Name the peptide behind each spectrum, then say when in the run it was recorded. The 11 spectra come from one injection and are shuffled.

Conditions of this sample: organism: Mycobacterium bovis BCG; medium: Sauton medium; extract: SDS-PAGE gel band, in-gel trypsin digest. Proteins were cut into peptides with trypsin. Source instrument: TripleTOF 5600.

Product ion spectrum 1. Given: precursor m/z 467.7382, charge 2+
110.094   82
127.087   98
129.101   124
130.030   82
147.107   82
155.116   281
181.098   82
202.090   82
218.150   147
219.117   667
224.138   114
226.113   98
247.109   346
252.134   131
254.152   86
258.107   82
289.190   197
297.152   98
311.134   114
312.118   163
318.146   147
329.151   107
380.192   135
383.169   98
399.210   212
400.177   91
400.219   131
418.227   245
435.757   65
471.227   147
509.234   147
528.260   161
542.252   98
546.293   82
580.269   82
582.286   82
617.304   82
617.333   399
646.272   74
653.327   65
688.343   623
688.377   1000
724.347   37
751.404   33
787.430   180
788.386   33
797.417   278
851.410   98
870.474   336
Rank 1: M[Oxidation]VAAQEAAK (almost certain)
Ions assigned: y2 218.150, y3 289.190, y4 418.227, y5 546.293, y6 617.333, y8 787.430, b2 247.109, b3 318.146, y1-H2O 129.101, y4-H2O 400.219, b3-CH4SO 254.152, b6-CH4SO 582.286, b7-CH4SO 653.327, a2 219.117
Eluted at 9.4 min

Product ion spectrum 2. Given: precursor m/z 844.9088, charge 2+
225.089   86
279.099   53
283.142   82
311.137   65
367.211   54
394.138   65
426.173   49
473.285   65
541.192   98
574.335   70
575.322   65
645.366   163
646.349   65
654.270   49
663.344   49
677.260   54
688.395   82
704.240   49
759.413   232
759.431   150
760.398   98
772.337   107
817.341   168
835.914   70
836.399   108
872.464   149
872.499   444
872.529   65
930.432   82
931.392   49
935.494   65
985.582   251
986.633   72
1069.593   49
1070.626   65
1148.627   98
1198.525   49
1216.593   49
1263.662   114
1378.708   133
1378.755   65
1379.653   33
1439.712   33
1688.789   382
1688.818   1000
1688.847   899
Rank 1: YFDDYLLNATAGGIR (highly likely)
Ions assigned: y5 473.285, y6 574.335, y7 645.366, y8 759.413, y9 872.499, y10 985.582, y11 1148.627, y12 1263.662, y13 1378.708, b2 311.137, b3 426.173, b4 541.192, b6 817.341, b7 930.432, b10-H2O 1198.525, a2 283.142, precursor-H2O²⁺ 835.914, precursor-NH3²⁺ 836.399
Eluted at 23.8 min

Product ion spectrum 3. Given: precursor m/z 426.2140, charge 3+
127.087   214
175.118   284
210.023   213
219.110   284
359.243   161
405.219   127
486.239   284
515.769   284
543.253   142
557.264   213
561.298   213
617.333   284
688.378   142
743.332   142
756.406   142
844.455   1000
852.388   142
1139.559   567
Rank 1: M[Oxidation]VADAREEAIR (almost certain)
Ions assigned: y1 175.118, y3 359.243, y5 617.333, y7 844.455, y9²⁺ 515.769, y6-NH3 756.406, b10-NH3²⁺ 543.253
Eluted at 12.5 min

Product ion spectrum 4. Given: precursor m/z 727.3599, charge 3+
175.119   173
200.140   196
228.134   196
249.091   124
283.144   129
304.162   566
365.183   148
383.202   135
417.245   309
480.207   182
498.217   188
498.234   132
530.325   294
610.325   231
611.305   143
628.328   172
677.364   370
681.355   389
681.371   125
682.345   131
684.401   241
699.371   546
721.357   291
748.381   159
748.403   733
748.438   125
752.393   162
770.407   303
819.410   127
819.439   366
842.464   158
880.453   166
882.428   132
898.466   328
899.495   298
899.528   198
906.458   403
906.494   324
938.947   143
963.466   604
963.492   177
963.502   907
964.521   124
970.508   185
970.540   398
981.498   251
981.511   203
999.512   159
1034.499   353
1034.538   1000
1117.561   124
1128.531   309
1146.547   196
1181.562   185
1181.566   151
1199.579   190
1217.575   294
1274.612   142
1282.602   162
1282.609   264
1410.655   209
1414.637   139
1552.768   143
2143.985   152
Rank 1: QVATDLAAQTM[Oxidation]AGSAAM[Oxidation]LLER (almost certain)
Ions assigned: y1 175.119, y2 304.162, y3 417.245, y4 530.325, y5 677.364, y6 748.403, y7 819.439, y8 906.458, y9 963.492, y10 1034.538, y11 1181.566, y12 1282.609, y13 1410.655, b2 228.134, b6 628.328, b7 699.371, b8 770.407, b9 898.466, b10 999.512, b11 1146.547, b12 1217.575, b13 1274.612, y6-CH4SO 684.401, y9-CH4SO 899.495, y11-CH4SO 1117.561, y17-NH3²⁺ 882.428, b5-NH3 498.217, b6-H2O 610.325, b6-NH3 611.305, b7-H2O 681.355, b7-NH3 682.345, b8-H2O 752.393, b9-H2O 880.453, b10-H2O 981.498, b11-H2O 1128.531, b12-H2O 1199.579, a2 200.140, precursor-H2O³⁺ 721.357, internal TM[Oxidation] 249.091
Eluted at 21.1 min

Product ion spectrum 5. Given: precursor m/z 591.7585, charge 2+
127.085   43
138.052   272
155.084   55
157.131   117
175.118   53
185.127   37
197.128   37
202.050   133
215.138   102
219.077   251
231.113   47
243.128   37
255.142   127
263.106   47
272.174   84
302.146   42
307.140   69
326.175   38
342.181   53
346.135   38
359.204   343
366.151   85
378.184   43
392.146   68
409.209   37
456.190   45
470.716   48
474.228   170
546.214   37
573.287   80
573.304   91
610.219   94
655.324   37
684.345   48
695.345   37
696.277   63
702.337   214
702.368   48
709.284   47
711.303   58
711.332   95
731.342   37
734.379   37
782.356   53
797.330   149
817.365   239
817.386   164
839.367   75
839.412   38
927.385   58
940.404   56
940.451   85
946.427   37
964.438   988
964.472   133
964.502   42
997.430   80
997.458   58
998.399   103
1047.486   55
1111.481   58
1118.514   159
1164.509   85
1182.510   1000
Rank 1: AM[Oxidation]FDEVDSPR (almost certain)
Ions assigned: y1 175.118, y2 272.174, y3 359.204, y4 474.228, y5 573.304, y6 702.337, y7 817.365, y8 964.438, y9 1111.481, b2 219.077, b3 366.151, b5 610.219, b6 709.284, y2-NH3 255.142, y3-NH3 342.181, y6-H2O 684.345, y8-H2O 946.427, precursor 1182.510, internal FDE 392.146
Eluted at 15.3 min

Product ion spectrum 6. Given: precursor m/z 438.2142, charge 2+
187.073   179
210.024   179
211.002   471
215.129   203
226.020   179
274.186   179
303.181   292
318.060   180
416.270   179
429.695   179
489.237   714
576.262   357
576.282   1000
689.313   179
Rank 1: DALSGEGAR (almost certain)
Ions assigned: y3 303.181, y5 489.237, y6 576.282, b2 187.073, precursor-NH3²⁺ 429.695
Eluted at 11.9 min

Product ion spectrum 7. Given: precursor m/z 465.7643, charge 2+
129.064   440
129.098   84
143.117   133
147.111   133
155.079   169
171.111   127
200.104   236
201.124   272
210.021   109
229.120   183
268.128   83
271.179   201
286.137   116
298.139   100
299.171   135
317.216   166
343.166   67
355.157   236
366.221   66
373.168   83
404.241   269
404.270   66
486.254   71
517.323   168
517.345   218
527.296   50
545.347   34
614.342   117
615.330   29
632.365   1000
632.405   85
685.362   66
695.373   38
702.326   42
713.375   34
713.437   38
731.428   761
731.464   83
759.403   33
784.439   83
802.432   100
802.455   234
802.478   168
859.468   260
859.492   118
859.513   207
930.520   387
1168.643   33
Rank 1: AGAVDLSGIK (almost certain)
Ions assigned: y1 147.111, y3 317.216, y6 632.365, y7 731.428, y7²⁺ 366.221, y8 802.478, y9 859.492, b2 129.064, b3 200.104, b4 299.171, y6-H2O 614.342, y6-NH3 615.330, a4 271.179, precursor 930.520, internal AV-CO 143.117, internal AV 171.111, internal LS 201.124, internal DL 229.120
Eluted at 16.8 min

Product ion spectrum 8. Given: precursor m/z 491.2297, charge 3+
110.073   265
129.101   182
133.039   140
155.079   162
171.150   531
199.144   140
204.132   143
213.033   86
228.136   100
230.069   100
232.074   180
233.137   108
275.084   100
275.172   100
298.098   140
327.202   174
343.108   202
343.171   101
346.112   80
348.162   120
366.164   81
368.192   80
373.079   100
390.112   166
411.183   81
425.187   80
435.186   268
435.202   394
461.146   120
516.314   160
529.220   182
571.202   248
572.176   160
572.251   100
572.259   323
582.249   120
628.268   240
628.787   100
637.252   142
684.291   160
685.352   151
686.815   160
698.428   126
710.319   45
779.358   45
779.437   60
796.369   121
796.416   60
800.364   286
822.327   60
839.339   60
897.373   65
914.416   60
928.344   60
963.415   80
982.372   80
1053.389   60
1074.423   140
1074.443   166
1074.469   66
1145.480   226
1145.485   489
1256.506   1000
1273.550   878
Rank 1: VVQAC[Carbamidomethyl]NDLHC[Carbamidomethyl]AGK (almost certain)
Ions assigned: y2 204.132, y3 275.172, y4 435.202, y5 572.259, y6 685.352, y6²⁺ 343.171, y7 800.364, y8 914.416, y9 1074.443, y10 1145.485, y11 1273.550, y11³⁺ 425.187, y12²⁺ 686.815, b2 199.144, b3 327.202, y1-H2O 129.101, y8-NH3 897.373, y9-NH3²⁺ 529.220, y11-NH3 1256.506, y11-H2O²⁺ 628.268, a2 171.150, internal VQ 228.136, internal AC[Carbamidomethyl] 232.074, internal HC[Carbamidomethyl] 298.098, internal LHC[Carbamidomethyl] 411.183, internal AC[Carbamidomethyl]ND 461.146, imm(H) 110.073
Eluted at 12.3 min

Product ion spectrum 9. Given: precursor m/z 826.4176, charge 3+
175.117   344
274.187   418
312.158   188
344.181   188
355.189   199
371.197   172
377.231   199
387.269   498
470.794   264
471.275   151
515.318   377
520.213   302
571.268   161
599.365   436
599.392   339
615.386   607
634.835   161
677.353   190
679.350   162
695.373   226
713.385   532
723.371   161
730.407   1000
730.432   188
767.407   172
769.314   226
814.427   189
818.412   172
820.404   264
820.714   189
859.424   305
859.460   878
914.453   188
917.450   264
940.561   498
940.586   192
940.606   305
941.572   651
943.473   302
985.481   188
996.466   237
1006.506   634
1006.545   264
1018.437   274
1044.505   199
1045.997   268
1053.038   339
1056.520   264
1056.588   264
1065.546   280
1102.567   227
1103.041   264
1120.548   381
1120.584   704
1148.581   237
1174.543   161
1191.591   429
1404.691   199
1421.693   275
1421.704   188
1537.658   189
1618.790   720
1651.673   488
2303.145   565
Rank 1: ALSTPSGVTEITEANFEDEVIVR (almost certain)
Ions assigned: y1 175.117, y2 274.187, y3 387.269, y5 615.386, y6 730.407, y7 859.460, y8 1006.506, y9 1120.548, y10 1191.591, y12 1421.693, y19²⁺ 1053.038, b8 713.385, b9 814.427, b10 943.473, b16 1618.790, b22 2303.145, y9-H2O 1102.567, y12-NH3 1404.691, y19-NH3²⁺ 1044.505, b8-H2O 695.373, precursor-H2O³⁺ 820.404, internal TEI 344.181, internal PSGVTE 571.268
Eluted at 23.7 min

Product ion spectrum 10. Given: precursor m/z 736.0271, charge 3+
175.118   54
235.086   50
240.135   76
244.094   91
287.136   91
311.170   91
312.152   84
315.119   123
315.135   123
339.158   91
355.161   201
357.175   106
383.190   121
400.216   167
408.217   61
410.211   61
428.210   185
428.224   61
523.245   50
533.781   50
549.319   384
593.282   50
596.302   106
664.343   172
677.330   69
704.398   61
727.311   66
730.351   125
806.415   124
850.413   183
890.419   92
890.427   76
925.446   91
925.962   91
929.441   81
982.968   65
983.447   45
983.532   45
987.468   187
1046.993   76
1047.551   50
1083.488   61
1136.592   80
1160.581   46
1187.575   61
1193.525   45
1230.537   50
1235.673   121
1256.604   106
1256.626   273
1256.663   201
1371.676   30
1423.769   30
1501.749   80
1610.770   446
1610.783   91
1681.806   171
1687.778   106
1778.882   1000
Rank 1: IGADAPAPAADPTAHWDGAVFR (almost certain)
Ions assigned: y1 175.118, y5 549.319, y6 664.343, y7 850.413, y8 987.468, y11 1256.626, y15 1610.770, y16 1681.806, y17 1778.882, y18²⁺ 925.446, y19²⁺ 982.968, y21²⁺ 1046.993, b4 357.175, b5 428.210, b7 596.302, y12-H2O²⁺ 677.330, b5-H2O 410.211, a5 400.216, precursor-NH3³⁺ 730.351, internal APA 240.135, internal GAD 244.094, internal APAA 311.170, internal ADAP 355.161, internal PTAHW 593.282
Eluted at 20.1 min

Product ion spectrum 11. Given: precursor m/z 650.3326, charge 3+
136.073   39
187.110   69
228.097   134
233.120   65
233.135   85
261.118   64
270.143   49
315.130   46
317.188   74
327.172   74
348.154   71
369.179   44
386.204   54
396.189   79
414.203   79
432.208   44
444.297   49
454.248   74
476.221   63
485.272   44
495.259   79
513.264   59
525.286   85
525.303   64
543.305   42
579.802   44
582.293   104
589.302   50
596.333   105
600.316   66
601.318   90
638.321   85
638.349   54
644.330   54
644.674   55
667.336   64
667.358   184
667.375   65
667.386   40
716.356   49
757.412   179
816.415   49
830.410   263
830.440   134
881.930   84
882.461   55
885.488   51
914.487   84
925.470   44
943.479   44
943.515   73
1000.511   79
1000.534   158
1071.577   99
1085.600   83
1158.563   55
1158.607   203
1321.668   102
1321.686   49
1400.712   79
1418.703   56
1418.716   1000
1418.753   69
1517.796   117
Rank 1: VSTGSVPYSAGLYAAAHAAR (almost certain)
Ions assigned: y3 317.188, y4 454.248, y5 525.286, y6 596.333, y7 667.358, y8 830.440, y9 943.515, y10 1000.534, y11 1071.577, y12 1158.607, y12²⁺ 579.802, y13 1321.668, y14 1418.716, y15 1517.796, y18²⁺ 881.930, y19²⁺ 925.470, b2 187.110, b5 432.208, y14-H2O 1400.712, b3-H2O 270.143, b4-H2O 327.172, b5-H2O 414.203, b6-H2O 513.264, precursor-H2O³⁺ 644.330, internal PYS 348.154, internal PYSAGL 589.302
Eluted at 19.2 min